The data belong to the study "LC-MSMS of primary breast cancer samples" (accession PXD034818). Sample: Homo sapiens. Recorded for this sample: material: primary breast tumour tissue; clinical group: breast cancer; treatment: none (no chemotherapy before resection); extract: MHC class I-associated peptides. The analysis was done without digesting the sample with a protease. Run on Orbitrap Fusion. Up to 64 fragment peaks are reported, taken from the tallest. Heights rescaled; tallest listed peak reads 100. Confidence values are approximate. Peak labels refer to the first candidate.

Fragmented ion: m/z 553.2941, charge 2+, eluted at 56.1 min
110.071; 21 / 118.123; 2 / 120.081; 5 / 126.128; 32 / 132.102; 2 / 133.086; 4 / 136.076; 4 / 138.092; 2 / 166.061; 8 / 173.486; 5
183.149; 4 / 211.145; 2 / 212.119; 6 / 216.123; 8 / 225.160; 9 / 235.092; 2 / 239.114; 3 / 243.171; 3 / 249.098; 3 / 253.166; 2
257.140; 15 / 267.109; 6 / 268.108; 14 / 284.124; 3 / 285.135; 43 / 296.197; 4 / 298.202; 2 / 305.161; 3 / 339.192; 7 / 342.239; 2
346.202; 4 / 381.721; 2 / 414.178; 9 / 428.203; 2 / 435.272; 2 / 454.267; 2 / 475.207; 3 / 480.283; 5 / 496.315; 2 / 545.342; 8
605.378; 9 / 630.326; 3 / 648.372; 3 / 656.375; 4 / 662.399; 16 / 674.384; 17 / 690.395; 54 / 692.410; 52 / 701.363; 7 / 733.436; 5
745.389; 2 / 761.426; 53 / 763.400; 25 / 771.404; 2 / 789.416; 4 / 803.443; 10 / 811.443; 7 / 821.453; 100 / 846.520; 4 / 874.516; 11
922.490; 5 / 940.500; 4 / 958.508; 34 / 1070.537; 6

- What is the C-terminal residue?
  Phenylalanine [F].

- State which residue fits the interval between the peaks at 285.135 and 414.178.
  A residue mass of 129.043, that of glutamate (E), matches the observed gap of 129.043.

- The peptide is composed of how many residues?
  Length: 9 residues.

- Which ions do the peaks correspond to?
  435.27 is y3 +LRF | 605.38 is y5 +GL | 692.41 is y6 +S | 821.45 is y7 +E | 958.51 is y8 +H | 285.14 is b2 +FH | 414.18 is b3 +E | 940.50 is b8 | 305.16 is y2-NH3 | 803.44 is y7-H2O | 922.49 is b8-H2O | 257.14 is a2 | 239.11 is internal HE-CO | 249.10 is internal HE-H2O | 267.11 is internal HE | 110.07 is imm. H | 120.08 is imm. F

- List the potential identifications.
  FHESGLLRF
Certainty: 99%
Alternative assignments: none close

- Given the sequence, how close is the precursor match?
  The m/z should be 553.2931 in theory, so the error is +1.8 ppm.

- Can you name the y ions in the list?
  y3, y5, y6, y7 and y8.

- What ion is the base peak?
  At m/z 821.453 the ion is y7, which denotes the last 7 residues (ESGLLRF), charge 1+.

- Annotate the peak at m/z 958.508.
  m/z 958.508: y8, the last 8 residues (HESGLLRF), charge 1+.